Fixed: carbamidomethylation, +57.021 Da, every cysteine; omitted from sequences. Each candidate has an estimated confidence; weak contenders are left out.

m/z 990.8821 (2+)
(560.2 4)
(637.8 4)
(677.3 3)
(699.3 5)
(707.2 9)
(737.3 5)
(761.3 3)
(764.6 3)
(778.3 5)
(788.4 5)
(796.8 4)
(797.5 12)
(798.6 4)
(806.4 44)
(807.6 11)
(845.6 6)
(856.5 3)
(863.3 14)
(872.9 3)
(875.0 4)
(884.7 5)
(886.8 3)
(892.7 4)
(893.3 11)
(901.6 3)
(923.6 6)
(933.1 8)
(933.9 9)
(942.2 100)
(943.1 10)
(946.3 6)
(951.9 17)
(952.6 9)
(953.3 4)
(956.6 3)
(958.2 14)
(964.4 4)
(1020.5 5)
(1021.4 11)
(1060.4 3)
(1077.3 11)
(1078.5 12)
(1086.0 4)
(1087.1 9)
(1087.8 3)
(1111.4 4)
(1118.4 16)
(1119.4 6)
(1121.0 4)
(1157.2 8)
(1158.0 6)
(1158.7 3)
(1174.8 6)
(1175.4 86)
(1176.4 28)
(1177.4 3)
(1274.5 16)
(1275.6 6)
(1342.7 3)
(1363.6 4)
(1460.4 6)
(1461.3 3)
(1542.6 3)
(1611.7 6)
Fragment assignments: 797.5 = y(6) | 964.4 = y(7) +S[Phospho] | 1021.4 = y(8) +G | 1118.4 = y(9) +P | 1175.4 = y(10) +G | 1274.5 = y(11) +V | 637.8 = y(11)^2+ | 707.2 = b(5) | 806.4 = b(6) +V | 863.3 = b(7) +G | 1542.6 = b(13) | 699.3 = y(6)-98 | 946.3 = y(7)-18 | 1020.5 = y(9)-98 | 788.4 = b(6)-18 | 1611.7 = b(14)-98 | 942.2 = parent-98^2+ | 798.6 = y(6) isotope | 807.6 = b(6) isotope | 1119.4 = y(9) isotope | 1275.6 = y(11) isotope
Best hit: YVEEWVGPGS[Phospho]PM[Oxidation]NS[Phospho]PR
Confidence: 99%
PTMs: phosphorylation on S10, oxidation on M12 and phosphorylation on S14; Calculated monoisotopic mass: 1979.7526 Da; Error: -1.5 ppm; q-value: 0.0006; Neutral mass: 1979.750 Da

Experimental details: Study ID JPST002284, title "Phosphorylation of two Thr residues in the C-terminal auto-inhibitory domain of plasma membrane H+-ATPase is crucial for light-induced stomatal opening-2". The sample was sourced from Arabidopsis thaliana. Recorded for this sample: material: guard cell protoplasts; extract: phosphopeptide enrichment (HAMMOC titania). Digestion enzyme: trypsin. Mass spectrometer used: LTQ Orbitrap. Fragments were measured at unit resolution, so match them within 0.5 m/z.